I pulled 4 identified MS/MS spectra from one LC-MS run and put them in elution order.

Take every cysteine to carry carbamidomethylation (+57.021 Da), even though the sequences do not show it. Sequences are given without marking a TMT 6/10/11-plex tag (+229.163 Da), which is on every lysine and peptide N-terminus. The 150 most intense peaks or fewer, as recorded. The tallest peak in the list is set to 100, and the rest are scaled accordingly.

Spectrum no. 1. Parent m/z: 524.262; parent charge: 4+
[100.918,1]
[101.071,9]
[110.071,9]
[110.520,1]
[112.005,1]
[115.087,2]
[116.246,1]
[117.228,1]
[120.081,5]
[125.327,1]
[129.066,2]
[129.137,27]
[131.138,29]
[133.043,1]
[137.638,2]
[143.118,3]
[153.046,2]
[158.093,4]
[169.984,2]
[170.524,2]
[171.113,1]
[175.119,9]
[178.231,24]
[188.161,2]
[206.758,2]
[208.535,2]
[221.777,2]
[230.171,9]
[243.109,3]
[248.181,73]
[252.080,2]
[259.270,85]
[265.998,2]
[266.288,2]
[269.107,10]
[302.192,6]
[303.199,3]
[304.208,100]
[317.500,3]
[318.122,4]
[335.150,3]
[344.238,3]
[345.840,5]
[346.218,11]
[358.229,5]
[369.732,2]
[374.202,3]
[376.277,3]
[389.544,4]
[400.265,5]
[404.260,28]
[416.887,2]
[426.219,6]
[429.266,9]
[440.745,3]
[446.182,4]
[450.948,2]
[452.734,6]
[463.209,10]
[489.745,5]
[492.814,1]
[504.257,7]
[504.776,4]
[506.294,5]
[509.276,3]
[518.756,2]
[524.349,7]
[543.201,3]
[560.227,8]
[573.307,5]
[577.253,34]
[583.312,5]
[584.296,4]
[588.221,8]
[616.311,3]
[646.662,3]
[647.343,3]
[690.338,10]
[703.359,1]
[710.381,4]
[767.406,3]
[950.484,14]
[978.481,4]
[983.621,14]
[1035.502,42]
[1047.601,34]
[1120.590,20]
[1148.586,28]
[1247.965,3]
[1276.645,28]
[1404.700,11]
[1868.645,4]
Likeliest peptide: MHNTQHGLQQLNQCR (very high)
Protein match: Uncharacterized protein YxeD (yxeD, P54943)
Labelled peaks: 1035.502: b7, 577.253: y4, 131.138: reporter ion, 1148.586: b8, 1276.645: b9, 129.137: reporter ion, 1120.590: a8, 950.484: a6, 1404.700: b10, 463.209: y3, 690.338: y5, 110.071: Imm-H, 175.119: y1, 101.071: Imm-Q, 230.171: intact tag, 560.227: y4-17, 426.219: b9^3, 489.745: b6^2, 345.840: b7^3, 446.182: y3-17, 978.481: b6, 318.122: y2-17, 158.093: y1-17, 335.150: y2, 133.043: Imm-C(cam)

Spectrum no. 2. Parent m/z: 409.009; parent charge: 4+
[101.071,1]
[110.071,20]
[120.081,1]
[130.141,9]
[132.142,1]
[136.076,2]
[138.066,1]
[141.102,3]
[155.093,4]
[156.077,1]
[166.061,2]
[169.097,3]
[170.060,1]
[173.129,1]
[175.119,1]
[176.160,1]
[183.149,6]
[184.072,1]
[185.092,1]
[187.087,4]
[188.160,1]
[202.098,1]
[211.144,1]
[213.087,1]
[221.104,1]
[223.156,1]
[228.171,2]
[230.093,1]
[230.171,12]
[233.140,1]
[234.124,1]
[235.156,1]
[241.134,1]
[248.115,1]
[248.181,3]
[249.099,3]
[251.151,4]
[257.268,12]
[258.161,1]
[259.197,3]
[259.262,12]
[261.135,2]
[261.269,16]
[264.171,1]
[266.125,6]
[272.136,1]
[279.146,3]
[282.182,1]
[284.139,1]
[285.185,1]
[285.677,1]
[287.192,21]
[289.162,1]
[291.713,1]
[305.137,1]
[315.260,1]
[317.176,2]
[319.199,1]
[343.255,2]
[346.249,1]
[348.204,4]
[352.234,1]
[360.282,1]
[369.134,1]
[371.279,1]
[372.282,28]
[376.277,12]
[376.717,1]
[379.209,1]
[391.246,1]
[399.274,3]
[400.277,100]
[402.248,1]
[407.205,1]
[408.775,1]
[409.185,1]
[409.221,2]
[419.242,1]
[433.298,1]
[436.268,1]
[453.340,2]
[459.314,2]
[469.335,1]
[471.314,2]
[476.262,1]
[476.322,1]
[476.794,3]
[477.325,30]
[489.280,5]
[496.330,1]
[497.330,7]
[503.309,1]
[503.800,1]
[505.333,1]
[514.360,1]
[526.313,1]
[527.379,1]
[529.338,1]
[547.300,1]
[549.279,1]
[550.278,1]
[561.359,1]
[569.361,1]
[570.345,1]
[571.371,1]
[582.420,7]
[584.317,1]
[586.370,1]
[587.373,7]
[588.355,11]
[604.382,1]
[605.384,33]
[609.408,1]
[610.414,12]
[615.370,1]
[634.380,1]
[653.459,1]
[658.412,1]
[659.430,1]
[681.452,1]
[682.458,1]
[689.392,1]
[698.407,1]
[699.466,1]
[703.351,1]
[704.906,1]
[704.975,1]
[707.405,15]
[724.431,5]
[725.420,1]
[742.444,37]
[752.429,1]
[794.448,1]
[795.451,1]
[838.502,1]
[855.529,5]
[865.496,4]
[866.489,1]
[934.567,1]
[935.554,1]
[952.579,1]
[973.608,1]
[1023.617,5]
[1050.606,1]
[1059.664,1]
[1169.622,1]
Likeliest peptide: GLPIAPIHQTK (very high)
Protein match: Spore coat protein S (cotS, P46914)
Labelled peaks: 400.277: b2, 742.444: y4, 605.384: y3, 477.325: y2, 372.282: a2, 287.192: b1, 110.071: Imm-H, 376.277: y1, 230.171: intact tag, 610.414: b4, 588.355: y3-17, 130.141: reporter ion, 497.330: b3, 587.373: y3-18, 582.420: a4, 183.149: int LP-28, 266.125: int HQ, 724.431: y4-18, 855.529: y5, 1023.617: y7, 251.151: int IH, 348.204: int PIH, 141.102: int AP-28, 259.197: a1, 169.097: int AP, 476.794: y6^2, 459.314: y2-18, 838.502: y5-17, 934.567: y6-18, 211.144: int LP, 935.554: y6-17, 223.156: int IH-28, 419.242: int APIH, 570.345: b9-17^2, 282.182: int PIA, 681.452: b5, 379.209: int IHQ, 476.262: int PIHQ, 503.800: y7-17^2, 952.579: y6, 101.071: Imm-Q, 469.335: a3, 503.309: y7-18^2, 653.459: a5, 725.420: y4-17, 682.458: b5 13C

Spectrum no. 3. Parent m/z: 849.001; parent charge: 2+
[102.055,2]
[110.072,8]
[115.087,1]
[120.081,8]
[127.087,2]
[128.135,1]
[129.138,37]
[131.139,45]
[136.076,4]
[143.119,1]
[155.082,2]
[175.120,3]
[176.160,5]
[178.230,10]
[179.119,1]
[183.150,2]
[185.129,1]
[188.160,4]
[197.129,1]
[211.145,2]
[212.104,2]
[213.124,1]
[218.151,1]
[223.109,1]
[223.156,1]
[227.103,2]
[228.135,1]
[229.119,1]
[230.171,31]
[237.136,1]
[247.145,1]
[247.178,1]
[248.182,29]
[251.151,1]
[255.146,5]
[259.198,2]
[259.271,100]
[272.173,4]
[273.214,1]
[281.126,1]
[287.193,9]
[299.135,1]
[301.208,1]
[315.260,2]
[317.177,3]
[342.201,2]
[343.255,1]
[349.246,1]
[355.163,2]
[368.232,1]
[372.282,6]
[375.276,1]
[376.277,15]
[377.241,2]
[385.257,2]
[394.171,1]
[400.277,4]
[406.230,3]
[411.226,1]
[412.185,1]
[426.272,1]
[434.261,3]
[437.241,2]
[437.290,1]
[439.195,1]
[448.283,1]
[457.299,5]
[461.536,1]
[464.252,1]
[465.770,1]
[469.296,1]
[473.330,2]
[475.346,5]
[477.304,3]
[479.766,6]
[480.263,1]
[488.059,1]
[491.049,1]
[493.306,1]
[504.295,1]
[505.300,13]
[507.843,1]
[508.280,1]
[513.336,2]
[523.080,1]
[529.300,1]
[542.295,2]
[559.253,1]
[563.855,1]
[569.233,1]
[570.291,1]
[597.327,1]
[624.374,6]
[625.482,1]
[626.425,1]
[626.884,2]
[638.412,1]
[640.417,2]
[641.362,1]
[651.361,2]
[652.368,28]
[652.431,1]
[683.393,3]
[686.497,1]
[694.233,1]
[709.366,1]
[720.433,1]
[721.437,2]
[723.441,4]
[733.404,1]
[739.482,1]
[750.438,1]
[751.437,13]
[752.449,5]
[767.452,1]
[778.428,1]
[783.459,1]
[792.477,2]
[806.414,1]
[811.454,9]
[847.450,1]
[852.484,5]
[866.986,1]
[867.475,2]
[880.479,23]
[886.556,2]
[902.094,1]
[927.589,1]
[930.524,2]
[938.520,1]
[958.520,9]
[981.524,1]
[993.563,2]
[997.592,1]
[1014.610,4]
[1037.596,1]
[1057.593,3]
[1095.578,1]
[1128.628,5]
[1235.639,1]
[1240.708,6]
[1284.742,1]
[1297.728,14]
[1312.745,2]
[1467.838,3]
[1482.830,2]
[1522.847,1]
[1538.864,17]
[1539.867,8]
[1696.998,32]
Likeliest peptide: GIGPEQFVALALPR (very high)
Protein match: Dimodular nonribosomal peptide synthase (dhbF, P45745)
Labelled peaks: 131.139: reporter ion, 129.138: reporter ion, 1696.998: p, 230.171: intact tag, 1297.728: y12, 811.454: b6, 958.520: b7, 287.193: b1, 120.081: Imm-F, 1240.708: y11, 372.282: a2, 255.146: y2-17, 457.299: b3, 1128.628: b9, 400.277: b2, 272.173: y2, 1014.610: y9, 175.120: y1, 1057.593: b8, 683.393: b5, 886.556: y8, 385.257: y3, 259.198: a1, 640.417: y6, 1312.745: b11, 930.524: a7, 102.055: Imm-E, 739.482: y7, 128.135: reporter ion, 997.592: y9-17, 783.459: a6, 368.232: y3-17

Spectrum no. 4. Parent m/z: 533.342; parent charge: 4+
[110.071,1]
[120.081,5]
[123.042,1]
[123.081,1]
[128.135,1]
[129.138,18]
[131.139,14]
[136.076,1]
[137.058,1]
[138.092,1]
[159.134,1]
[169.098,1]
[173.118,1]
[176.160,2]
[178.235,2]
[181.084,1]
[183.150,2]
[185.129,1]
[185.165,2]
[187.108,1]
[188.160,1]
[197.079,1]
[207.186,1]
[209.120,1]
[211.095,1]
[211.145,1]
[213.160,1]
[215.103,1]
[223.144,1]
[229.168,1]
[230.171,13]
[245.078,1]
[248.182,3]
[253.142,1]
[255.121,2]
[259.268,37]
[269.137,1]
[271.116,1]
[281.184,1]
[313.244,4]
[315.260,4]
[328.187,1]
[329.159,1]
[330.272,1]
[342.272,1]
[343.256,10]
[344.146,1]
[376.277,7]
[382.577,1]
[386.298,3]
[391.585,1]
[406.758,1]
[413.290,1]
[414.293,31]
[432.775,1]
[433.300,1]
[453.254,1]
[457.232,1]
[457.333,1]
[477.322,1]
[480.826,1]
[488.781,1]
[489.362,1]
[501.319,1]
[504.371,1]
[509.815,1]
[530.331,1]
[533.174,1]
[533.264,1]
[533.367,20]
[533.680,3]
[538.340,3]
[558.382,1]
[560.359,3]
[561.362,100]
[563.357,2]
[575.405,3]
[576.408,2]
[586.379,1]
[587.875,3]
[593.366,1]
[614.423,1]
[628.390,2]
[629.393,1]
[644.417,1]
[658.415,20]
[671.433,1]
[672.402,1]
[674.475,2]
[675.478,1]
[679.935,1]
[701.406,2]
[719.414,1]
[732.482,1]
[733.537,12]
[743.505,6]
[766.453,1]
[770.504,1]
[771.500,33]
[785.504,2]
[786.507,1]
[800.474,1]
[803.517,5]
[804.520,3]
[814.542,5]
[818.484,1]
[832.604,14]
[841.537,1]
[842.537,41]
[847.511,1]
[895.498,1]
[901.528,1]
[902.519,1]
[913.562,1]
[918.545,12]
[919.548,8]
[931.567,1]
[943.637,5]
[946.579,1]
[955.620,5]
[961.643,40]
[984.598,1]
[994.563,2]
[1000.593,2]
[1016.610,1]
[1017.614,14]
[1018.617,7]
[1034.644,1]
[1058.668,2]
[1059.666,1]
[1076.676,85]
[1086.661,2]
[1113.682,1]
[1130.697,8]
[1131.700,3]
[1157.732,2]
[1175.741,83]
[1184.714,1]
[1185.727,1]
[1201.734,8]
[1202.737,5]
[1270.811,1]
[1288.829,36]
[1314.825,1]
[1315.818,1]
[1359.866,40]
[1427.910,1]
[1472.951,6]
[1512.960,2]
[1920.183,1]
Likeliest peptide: LAFPLAIVDEVKK (very high)
Protein match: Probable NADH-dependent flavin oxidoreductase YqiG (yqiG, P54524)
Labelled peaks: 561.362: b3, 1076.676: y5, 1175.741: y6, 842.537: b6, 1359.866: y8, 961.643: y4, 1288.829: y7, 771.500: b5, 414.293: b2, 658.415: b4, 129.138: reporter ion, 131.139: reporter ion, 832.604: y3, 230.171: intact tag, 733.537: y2, 343.256: b1, 376.277: y1, 743.505: a5, 1472.951: y9, 814.542: a6, 955.620: b7, 120.081: Imm-F, 943.637: y4-18, 315.260: a1, 386.298: a2, 185.165: int IV-28, 785.504: y10^2, 183.150: int PL-28, 1157.732: y6-18, 1058.668: y5-18, 701.406: int DEVK, 185.129: int LA, 211.145: int PL, 215.103: int VD, 1270.811: y7-18, 344.146: int VDE, 213.160: int IV, 245.078: int DE, 671.433: y8-18^2, 586.379: int EVK, 187.108: int VD-28, 128.135: reporter ion, 328.187: int IVD, 1059.666: y5-18 13C, 530.331: y5-17^2, 457.333: int VK, 457.232: int IVDE

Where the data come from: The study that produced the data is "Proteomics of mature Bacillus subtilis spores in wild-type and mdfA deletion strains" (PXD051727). Biological source: Bacillus subtilis PY79. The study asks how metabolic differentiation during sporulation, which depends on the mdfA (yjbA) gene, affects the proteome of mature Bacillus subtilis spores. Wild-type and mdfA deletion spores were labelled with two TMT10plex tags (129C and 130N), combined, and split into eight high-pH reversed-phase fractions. The digest was prepared with trypsin. Spectrometer: Orbitrap Fusion.